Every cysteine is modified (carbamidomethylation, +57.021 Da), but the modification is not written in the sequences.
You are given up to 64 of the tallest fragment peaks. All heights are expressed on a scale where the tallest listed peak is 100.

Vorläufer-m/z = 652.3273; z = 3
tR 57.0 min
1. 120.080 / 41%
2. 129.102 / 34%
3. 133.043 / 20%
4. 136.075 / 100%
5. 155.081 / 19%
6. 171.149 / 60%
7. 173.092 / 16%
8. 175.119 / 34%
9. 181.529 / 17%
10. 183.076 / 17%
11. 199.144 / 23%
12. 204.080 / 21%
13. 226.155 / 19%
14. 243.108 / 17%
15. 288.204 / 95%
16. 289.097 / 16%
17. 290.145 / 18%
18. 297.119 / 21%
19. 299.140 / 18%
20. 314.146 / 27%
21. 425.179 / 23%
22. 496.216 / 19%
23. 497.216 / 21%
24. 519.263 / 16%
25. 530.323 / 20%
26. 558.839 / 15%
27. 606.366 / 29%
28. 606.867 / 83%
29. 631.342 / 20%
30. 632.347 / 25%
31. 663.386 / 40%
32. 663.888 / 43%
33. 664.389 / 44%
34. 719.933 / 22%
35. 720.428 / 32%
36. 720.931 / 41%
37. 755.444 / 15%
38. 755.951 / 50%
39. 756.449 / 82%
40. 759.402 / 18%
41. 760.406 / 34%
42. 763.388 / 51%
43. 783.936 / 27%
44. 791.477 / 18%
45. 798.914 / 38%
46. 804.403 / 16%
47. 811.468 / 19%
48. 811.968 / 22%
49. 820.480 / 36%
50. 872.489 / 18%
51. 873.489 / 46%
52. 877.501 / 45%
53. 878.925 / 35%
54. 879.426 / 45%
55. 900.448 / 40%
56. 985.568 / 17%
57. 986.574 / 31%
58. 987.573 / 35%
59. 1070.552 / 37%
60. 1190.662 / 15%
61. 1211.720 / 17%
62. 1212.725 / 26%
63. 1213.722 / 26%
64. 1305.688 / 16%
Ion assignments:
175.119	y1 +R
288.204	y2 +L
663.386	y5 +LFD
791.477	y6 +K
1190.662	y10
1305.688	y11 +D
763.388	y13^2+ +GY
798.914	y14^2+ +A
878.925	y15^2+ +C
199.144	b2 +VV
171.149	a2
289.097	internal CAG
120.080	F immonium
133.043	C(cam) immonium
136.075	Y immonium
879.426	y15^2+ iso1
Proposed sequence: VVCAGYDNGDIKLFDLR
Estimated confidence: 0.99
Mass error: -0.9 ppm | Explained intensity: 32% | Bond coverage: 9 of 16 | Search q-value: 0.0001 | Protein: Dynein axonemal assembly factor 10 (DNAAF10, Q96MX6) | Neutral mass: 1953.960 Da | Residues whose order the peaks leave open: G5-Y6, N8-I11, L13-D15
Further peaks fit a co-eluting peptide: EANQAINPKLLQLVEDR/3 at m/z 651.02, with y2 290.145, y5 631.342, y6 759.402, y7 872.489, y8 985.568

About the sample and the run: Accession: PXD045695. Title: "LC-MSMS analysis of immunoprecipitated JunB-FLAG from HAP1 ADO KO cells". Species: Homo sapiens. The study asks whether N-terminal cysteine proteins are acetylated by NatA or oxidised by the oxygen-sensing enzyme ADO. Here, FLAG-tagged JunB was immunoprecipitated from ADO knockout HAP1 cells treated with control siRNA or siRNA against NAA10 or NAA20, with two biological replicates each. The JunB N-terminal acetylation status was then determined by LC-MS/MS. Flag-Trap immunoprecipitation of JUNB-FLAG, on-bead reduction (DTT), alkylation (chloroacetamide), overnight Arg-C digestion, C18 desalting; nanoLC (Ultimate 3000, EASY-spray) coupled to Orbitrap Eclipse, label-free DDA. Spectra from Orbitrap Eclipse, fragmentation method HCD.